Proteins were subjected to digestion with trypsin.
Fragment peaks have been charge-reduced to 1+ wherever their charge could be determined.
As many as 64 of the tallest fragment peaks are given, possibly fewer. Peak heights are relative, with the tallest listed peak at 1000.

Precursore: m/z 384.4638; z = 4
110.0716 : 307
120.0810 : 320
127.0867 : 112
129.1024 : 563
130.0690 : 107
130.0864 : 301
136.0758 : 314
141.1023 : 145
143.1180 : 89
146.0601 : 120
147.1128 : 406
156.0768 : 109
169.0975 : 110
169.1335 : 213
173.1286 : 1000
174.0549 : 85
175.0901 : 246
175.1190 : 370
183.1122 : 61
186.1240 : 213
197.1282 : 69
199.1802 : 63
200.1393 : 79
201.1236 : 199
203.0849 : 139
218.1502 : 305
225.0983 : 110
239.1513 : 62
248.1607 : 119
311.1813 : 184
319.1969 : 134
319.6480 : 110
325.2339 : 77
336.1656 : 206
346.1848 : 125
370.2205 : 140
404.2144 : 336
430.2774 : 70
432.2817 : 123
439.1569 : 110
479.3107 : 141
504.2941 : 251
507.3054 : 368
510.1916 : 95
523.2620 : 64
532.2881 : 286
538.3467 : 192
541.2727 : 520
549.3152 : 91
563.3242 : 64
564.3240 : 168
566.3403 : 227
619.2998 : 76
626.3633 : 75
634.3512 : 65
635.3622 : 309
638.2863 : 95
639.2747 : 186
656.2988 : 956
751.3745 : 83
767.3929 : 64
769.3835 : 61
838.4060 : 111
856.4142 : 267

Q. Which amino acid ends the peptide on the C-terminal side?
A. Residue: lysine (K).

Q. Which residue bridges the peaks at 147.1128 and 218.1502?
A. The spacing comes out at 71.0374. That corresponds to alanine (A), residue mass 71.0371.

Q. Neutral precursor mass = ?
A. From (m/z − 1.00728) × 4 we get 1533.826 Da.

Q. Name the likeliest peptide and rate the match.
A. NVRPVLSLN[+0.9840]HGEAK
Assignment confidence: 99%
Next best: -

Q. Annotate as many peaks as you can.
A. 656.2988: y6, 129.1024: y1-18, 541.2727: y5, 147.1128: y1, 404.2144: y4, 110.0716: imm. H, 218.1502: y2, 130.0864: y1-17, 856.4142: y8, 566.3403: b5, 186.1240: a2, 201.1236: y2-17, 538.3467: a5, 639.2747: y6-17, 370.2205: b3, 838.4060: y8-18, 439.1569: int N[+0.9840]HGE, 319.6480: y6-18^2+, 638.2863: y6-18, 549.3152: b5-17, 751.3745: y7-18, 200.1393: y2-18, 523.2620: y5-18, 769.3835: y7

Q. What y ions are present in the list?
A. y1, y2, y4, y5, y6, y7 and y8.

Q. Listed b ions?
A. b3 and b5.

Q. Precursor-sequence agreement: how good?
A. The deviation from the calculated m/z of 384.4639 is -0.2 ppm.